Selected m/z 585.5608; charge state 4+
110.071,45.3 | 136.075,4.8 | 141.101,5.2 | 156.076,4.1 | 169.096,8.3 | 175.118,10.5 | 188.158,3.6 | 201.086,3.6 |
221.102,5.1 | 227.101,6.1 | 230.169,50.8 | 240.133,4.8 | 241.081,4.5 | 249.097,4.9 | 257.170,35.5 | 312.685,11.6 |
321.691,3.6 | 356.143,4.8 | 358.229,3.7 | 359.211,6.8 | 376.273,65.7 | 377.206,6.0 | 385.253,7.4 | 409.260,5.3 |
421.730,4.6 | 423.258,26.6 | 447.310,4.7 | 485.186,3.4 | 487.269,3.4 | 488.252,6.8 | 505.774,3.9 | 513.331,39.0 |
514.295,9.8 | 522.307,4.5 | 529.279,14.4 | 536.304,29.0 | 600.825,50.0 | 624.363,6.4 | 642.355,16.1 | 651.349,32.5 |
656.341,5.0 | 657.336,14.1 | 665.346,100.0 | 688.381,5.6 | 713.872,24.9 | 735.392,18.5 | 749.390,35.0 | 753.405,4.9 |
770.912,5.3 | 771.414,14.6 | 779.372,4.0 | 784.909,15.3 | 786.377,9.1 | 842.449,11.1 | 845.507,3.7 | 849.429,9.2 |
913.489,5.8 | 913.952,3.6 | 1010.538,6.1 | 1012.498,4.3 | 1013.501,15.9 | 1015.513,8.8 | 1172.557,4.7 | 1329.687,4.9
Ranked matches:
- [TMT6plex]-EEK[TMT6plex]PEEEPAAEEHK[TMT6plex] [confident]
Elemental formula: C93[13C]12H166N21[15N]3O35; Monoisotopic mass: 2338.2261 Da; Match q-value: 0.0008; Observed mass: 2338.214 Da; Residues the ladder does not order: P4-E5
Peak annotations: 110.071 = immonium H | 141.101 = int. PA-CO | 169.096 = int. PA | 201.086 = int. AE | 227.101 = int. PE | 230.169 = intact tag | 240.133 = int. PAA | 257.170 = y2^2 | 312.685 = y3-H2O^2 | 321.691 = y3^2 | 356.143 = int. PEE | 359.211 = b1 | 376.273 = y1 | 377.206 = y4-H2O^2 | 421.730 = y5^2 | 423.258 = b3^2 | 485.186 = int. PEEE | 488.252 = b2 | 505.774 = y7^2 | 513.331 = y2 | 536.304 = b5^2 | 600.825 = b6^2 | 624.363 = y3-H2O | 656.341 = b7-H2O^2 | 665.346 = b7^2 | 713.872 = b8^2 | 749.390 = b9^2 | 753.405 = y4-H2O | 771.414 = y4 | 784.909 = b10^2 | 842.449 = y5 | 845.507 = b3 | 849.429 = b11^2 | 913.489 = y6 | 913.952 = b12^2 | 1010.538 = y7 | 1329.687 = b7

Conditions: The proteins underwent trypsin digestion. Precursors were fragmented using HCD.